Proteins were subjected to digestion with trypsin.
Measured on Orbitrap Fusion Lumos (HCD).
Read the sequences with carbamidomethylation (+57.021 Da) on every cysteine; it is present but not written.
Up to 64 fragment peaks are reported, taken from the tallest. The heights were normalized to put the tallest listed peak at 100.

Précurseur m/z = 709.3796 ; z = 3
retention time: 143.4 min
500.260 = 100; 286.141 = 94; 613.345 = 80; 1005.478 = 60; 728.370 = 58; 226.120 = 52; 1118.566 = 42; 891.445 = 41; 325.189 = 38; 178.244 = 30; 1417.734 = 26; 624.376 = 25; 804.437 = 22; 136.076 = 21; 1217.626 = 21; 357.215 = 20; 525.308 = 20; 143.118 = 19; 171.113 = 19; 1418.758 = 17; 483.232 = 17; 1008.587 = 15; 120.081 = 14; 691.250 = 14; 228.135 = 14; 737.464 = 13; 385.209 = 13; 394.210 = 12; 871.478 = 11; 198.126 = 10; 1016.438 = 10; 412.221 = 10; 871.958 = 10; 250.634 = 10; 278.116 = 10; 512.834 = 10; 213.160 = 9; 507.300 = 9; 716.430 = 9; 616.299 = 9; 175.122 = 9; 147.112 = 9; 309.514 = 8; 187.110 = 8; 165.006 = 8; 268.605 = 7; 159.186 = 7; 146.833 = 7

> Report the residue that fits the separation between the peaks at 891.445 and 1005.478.
The two peaks differ by 114.033; this matches asparagine (N), residue mass 114.043.

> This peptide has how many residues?
19 residues.

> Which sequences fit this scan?
1. GLDVPQVSLVINYDLPNNR, 0.99

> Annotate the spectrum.
mz,ion
136.08,imm(Y)
143.12,a2
171.11,b2
175.12,y1
187.11,int. VS
198.13,int. PQ-CO
213.16,int. LV
226.12,int. PQ
228.14,int. QV
250.63,y4^2
278.12,int. NY
286.14,b3
325.19,int. VPQ
357.22,a4
385.21,b4
412.22,int. PQVS
483.23,y4-NH3
500.26,y4
525.31,int. PQVSL
613.35,y5
624.38,int. PQVSLV
728.37,y6
871.48,y15^2
891.45,y7
1005.48,y8
1008.59,b10
1118.57,y9
1217.63,y10
1417.73,y12

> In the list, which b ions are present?
b2, b3, b4 and b10.

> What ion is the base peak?
m/z 500.260 is identified as y4, representing the last 4 residues (PNNR), charge 1+.

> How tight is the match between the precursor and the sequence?
Expected m/z 709.3795; deviation +0.1 ppm.